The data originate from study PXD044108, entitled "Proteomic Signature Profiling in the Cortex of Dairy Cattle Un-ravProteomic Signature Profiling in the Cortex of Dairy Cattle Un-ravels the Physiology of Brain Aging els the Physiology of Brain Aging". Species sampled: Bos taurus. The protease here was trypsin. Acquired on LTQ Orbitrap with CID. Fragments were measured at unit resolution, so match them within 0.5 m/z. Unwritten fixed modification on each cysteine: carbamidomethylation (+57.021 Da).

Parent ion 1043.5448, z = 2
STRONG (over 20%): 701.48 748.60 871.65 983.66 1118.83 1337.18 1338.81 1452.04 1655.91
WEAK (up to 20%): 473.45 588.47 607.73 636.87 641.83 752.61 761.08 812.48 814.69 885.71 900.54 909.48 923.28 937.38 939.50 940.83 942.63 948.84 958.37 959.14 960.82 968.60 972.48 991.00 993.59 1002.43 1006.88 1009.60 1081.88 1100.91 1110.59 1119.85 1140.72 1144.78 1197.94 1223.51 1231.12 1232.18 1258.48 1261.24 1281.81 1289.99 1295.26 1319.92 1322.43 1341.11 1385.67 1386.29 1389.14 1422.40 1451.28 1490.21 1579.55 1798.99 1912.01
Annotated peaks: {"y4": 473.45, "y5 +D": 588.47, "y6 +I": 701.48, "y7 +L": 814.69, "y8 +G": 871.65, "y10 +CS": 1118.83, "y11 +Y": 1281.81, "y12 +G": 1338.81, "y13 +L": 1452.04, "y15 +GF": 1655.91, "b7": 748.60, "b9 +GY": 968.60, "b13": 1385.67, "b17": 1798.99, "b18 +I": 1912.01, "b10-H2O": 1110.59, "b11-H2O": 1197.94, "a6": 607.73, "y10 M+1": 1119.85}
Best candidate: LAFVGFLGYCSGLIDNAIR (prob. 99%)
Molecular formula: C96H148N24O26S
Calculated monoisotopic mass: 2085.0717 Da
Mass error: +1.6 ppm
Intensity explained: 44%
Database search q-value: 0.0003
Precursor neutral mass: 2085.075 Da